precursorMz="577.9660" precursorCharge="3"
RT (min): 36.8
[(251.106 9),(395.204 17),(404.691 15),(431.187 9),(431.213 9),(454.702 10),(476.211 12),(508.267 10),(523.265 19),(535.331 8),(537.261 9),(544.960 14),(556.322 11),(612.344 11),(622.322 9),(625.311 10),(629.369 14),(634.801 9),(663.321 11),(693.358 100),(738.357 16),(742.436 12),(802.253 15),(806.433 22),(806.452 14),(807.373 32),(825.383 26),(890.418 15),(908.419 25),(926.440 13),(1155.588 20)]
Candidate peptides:
  SGHIQTGGSTITM(+15.99)QVAK, probability 90%
Modified residues: oxidation on M13 | Mass error: +8.1 ppm | Matched intensity: 58% | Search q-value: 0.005 | Measured neutral mass: 1730.876 Da | Residues the ladder does not order: S1-I4, T6-G8, T12-K17
Peak annotations: 395.204 -> b4 | 404.691 -> b9-NH3²⁺ | 523.265 -> b5 | 629.369 -> y6-CH4SO | 663.321 -> b7-H2O | 693.358 -> y6 | 738.357 -> b8 | 806.452 -> y7 | 807.373 -> b9-H2O | 825.383 -> b9 | 908.419 -> b10-H2O | 926.440 -> b10

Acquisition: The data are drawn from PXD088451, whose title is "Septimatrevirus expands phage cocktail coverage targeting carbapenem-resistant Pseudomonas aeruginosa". Peptides were generated by digestion with trypsin. The instrument in this experiment was timsTOF HT.